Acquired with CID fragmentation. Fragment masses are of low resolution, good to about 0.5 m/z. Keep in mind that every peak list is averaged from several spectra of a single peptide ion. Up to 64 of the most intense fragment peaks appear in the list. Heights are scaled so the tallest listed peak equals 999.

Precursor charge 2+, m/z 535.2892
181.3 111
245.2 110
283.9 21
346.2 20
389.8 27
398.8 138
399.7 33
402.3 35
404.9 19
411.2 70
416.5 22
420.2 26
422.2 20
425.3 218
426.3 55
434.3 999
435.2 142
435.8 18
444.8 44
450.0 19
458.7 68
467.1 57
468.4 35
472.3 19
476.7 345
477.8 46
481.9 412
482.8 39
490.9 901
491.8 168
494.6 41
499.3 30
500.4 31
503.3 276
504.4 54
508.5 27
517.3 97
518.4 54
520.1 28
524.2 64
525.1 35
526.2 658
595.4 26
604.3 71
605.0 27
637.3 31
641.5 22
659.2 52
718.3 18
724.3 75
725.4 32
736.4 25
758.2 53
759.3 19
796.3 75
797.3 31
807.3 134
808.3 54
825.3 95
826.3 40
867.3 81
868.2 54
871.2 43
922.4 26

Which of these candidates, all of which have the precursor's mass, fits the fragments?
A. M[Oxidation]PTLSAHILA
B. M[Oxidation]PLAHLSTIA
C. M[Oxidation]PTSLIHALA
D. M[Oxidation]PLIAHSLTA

M[Oxidation]PTSLIHALA, choice C. Matching b and y ions: 9 for A, 9 for B, 14 for C and 4 for D.

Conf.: 99%
Ion assignments: 398.8 (b7++), 411.2 (y4), 425.3 (b8-H2O++), 434.3 (b8++), 490.9 (b9++), 524.2 (y5), 526.2 (precursor-H2O++), 637.3 (y6), 659.2 (b6), 724.3 (y7), 725.4 (y7 M+1), 796.3 (b7), 797.3 (b7 M+1), 807.3 (y8-H2O), 808.3 (y8-H2O M+1), 825.3 (y8), 826.3 (y8 M+1), 867.3 (b8), 868.2 (b8 M+1), 922.4 (y9)